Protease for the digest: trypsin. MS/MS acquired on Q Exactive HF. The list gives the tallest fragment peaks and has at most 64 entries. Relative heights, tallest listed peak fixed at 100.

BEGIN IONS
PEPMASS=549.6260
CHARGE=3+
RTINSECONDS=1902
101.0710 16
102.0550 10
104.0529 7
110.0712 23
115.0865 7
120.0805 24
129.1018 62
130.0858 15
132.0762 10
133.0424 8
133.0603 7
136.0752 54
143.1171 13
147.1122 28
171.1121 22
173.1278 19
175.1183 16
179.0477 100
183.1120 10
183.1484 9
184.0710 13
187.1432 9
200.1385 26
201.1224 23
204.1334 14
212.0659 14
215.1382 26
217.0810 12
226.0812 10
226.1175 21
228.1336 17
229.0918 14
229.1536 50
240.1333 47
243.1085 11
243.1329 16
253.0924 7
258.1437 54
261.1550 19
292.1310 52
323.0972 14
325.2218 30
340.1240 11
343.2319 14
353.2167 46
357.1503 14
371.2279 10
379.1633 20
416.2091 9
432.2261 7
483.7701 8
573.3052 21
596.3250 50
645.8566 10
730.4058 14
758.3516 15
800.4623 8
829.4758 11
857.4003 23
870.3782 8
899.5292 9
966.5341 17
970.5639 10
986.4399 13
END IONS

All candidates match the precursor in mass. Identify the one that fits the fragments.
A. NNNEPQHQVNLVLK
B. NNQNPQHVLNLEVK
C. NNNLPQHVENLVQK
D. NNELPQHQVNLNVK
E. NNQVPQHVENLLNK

E, namely NNQVPQHVENLLNK.

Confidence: 99%
Fragment annotation: 147.1122 y(1) | 261.1550 y(2) | 730.4058 y(6) | 829.4758 y(7) | 966.5341 y(8) | 483.7701 y(8)^2+ | 596.3250 y(10)^2+ | 645.8566 y(11)^2+ | 229.0918 b(2) | 357.1503 b(3) | 129.1018 y(1)-18 | 130.0858 y(1)-17 | 212.0659 b(2)-17 | 340.1240 b(3)-17 | 101.0710 imm. Q | 102.0550 imm. E | 110.0712 imm. H